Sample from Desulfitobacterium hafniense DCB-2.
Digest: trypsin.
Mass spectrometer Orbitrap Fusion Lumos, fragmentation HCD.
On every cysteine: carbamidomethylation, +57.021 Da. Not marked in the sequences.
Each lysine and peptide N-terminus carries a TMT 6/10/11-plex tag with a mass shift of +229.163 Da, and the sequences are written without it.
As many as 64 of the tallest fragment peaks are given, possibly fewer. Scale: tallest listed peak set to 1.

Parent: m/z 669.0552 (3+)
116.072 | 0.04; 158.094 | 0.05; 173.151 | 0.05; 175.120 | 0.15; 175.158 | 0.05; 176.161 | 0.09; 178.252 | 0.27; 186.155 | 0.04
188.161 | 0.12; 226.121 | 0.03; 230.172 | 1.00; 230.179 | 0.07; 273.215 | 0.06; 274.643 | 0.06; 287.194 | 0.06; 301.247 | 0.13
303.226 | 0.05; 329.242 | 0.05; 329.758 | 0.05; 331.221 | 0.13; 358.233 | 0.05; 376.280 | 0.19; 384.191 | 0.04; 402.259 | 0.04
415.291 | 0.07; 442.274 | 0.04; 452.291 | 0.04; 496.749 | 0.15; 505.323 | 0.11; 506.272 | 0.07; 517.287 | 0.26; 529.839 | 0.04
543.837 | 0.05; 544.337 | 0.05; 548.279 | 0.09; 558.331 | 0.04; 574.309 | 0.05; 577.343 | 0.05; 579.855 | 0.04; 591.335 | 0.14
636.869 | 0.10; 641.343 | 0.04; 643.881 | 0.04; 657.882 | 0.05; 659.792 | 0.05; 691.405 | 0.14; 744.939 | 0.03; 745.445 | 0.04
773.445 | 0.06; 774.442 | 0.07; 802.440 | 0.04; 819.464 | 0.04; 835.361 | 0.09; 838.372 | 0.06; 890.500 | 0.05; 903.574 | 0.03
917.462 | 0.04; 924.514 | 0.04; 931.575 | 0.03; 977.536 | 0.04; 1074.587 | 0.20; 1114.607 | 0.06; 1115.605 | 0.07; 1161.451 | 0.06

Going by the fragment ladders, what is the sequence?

The precursor's neutral mass is 2004.144 Da, given m/z 669.0552 and charge 3+.

y series, C-terminal residue first, counted from water plus a proton (19.018):
y1 376.280: +357.262 = K(+229.16)
y2 505.323: +129.043 = E
y3 691.405: +186.082 = W
y4 819.464: +128.059 = Q
y5 890.500: +71.036 = A
y6 977.536: +87.036 = S
y7 1074.587: +97.051 = P
Intact peptide (MH+) less the final y ion: 930.56 = unidentified residues

b series, N-terminal residue first, counted from a proton (1.007):
b1 331.221: +330.214 = T with the terminal +229.16
b2 402.259: +71.038 = A
b3 517.287: +115.028 = D
b4 574.309: +57.022 = G
b5 931.575: +357.266 = K(+229.16)

The matched peptide is TADGKPSAQWEK, calculated mass 2004.125 Da.

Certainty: very high, 99%
Matched peaks: 230.172: cleaved tag, 303.226: a1, 331.221: b1, 376.280: y1, 384.191: internal-PSAQ, 402.259: b2, 505.323: y2, 517.287: b3, 558.331: b7^2+, 574.309: b4, 657.882: b9^2+, 691.405: y3, 744.939: y9^2+, 745.445: y9^2+ isotope, 819.464: y4, 890.500: y5, 903.574: a5, 931.575: b5, 977.536: y6, 1074.587: y7